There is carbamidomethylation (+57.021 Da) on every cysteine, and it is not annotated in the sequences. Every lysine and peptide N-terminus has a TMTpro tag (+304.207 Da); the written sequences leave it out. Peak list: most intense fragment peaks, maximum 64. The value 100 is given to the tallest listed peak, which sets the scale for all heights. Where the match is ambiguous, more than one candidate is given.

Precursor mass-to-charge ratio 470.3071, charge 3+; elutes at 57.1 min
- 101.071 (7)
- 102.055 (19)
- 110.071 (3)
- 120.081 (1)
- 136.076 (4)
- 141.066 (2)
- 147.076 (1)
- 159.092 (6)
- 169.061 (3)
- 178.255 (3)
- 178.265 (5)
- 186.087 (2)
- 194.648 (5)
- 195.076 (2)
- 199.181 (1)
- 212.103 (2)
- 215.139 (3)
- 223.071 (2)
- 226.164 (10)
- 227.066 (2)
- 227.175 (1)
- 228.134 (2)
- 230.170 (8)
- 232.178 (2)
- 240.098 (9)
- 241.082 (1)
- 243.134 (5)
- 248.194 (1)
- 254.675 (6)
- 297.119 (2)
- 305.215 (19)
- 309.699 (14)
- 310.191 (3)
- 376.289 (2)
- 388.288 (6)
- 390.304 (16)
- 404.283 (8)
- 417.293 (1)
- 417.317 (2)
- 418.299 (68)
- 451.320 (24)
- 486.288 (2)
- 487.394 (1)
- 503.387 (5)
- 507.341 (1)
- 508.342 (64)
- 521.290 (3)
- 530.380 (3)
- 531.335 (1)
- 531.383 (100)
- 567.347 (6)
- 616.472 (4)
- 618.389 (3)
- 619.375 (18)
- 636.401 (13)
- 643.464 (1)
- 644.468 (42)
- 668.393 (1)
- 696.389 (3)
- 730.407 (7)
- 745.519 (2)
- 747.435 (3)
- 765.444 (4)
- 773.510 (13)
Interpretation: ILLEQGK - 95%
Chemical formula: C52[13C]14H115N11[15N]4O17
Mass error: +3.4 ppm
Explained intensity: 77%
Neutral mass: 1407.899 Da
Order taken from the database: none
Assignments:
mz,ion
531.383,b2
418.299,b1
508.342,y2
644.468,b3
451.320,y1
102.055,imm. E
305.215,whole tag
619.375,y3-NH3
390.304,a1
773.510,b4
636.401,y3
226.164,y1++
101.071,imm. Q
254.675,y2++
503.387,a2
243.134,int LE
616.472,a3
765.444,y4
747.435,y4-H2O
215.139,int LE-CO
310.191,y3-NH3++
618.389,y3-H2O
745.519,a4
186.087,int QG
199.181,int LL-CO
227.175,int LL

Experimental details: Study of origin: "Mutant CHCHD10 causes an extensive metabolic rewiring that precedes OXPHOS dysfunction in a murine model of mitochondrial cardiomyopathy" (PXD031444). The analysed material came from Mus musculus. Peptides were generated by digestion with trypsin. Instrument = Orbitrap Fusion Lumos; fragmentation = HCD.